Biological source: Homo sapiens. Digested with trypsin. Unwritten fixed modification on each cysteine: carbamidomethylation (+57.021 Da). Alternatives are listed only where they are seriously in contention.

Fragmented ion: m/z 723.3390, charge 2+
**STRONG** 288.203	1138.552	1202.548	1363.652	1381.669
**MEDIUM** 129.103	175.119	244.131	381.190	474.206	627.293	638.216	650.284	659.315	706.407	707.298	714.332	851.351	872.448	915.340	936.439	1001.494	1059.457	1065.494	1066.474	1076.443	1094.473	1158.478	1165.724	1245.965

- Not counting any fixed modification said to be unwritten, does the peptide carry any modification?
  Reportable modification: yes; deamidation on N2 and oxidation on M7.

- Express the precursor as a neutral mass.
  1444.663 Da, i.e. (m/z − 1.00728) × 2.

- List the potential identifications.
  KN(+0.98)HEEEM(+15.99)KDLR [confident, 99%]

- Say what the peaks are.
  175.119 (y1) | 244.131 (b2) | 288.203 (y2) | 381.190 (b3) | 650.284 (y10-H2O²⁺) | 714.332 (parent-H2O²⁺) | 851.351 (b7-CH4SO) | 872.448 (y7-CH4SO) | 915.340 (b7) | 936.439 (y7) | 1001.494 (y8-CH4SO) | 1065.494 (y8) | 1094.473 (b9-CH4SO) | 1138.552 (y9-CH4SO) | 1158.478 (b9) | 1202.548 (y9)

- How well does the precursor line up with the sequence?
  The m/z calculates to 723.3381, so the error is +1.2 ppm.

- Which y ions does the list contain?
  y1, y2, y7, y8 and y9.

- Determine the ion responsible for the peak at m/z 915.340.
  The ion observed at m/z 915.340 is b7. It represents the first 7 residues (KNHEEEM), charge 1+.